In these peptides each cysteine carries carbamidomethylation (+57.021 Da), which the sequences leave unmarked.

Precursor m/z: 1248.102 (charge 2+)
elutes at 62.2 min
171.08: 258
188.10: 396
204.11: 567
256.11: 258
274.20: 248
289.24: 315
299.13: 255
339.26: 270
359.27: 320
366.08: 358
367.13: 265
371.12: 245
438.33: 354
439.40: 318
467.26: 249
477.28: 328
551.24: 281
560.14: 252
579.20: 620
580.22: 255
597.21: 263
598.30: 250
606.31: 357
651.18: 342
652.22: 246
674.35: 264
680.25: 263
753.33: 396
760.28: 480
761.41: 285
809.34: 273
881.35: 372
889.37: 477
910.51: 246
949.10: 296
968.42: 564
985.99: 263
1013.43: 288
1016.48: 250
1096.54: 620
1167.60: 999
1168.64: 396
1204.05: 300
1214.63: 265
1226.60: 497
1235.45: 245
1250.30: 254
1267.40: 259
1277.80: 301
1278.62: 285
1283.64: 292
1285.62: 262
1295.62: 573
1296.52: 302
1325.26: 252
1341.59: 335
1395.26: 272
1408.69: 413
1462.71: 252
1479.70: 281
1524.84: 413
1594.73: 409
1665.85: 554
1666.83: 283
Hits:
  LSELDDR(cit)ADALQAGASQFETSAAK, probability 0.95
Modifications: citrullination on R7 | Chemical formula: C104H167N29O42 | Monoisotopic mass: 2494.1823 Da | Bond coverage: 13 of 23
Matched peaks:
| m/z | ion |
|---|---|
| 289.24 | y3 |
| 477.28 | y5 |
| 606.31 | y6 |
| 753.33 | y7 |
| 881.35 | y8 |
| 968.42 | y9 |
| 1016.48 | b9 |
| 1096.54 | y11 |
| 1167.60 | y12 |
| 1168.64 | y12 13C |
| 1295.62 | y13 |
| 1296.52 | y13 13C |
| 1408.69 | y14 |
| 1462.71 | y15-NH3 |
| 1479.70 | y15 |
| 1594.73 | y16 |
| 1665.85 | y17 |
| 1666.83 | y17 13C |

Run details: The sample is from Homo sapiens. Conditions of this sample: material: skeletal muscle biopsy; clinical group: healthy (no neuromuscular disorder); extract: whole tissue protein lysate, tryptic digest. The peptides result from digestion with trypsin. MS instrument: Orbitrap Fusion Lumos | fragmentation: HCD. MS2 resolution: low (0.5 m/z tolerance).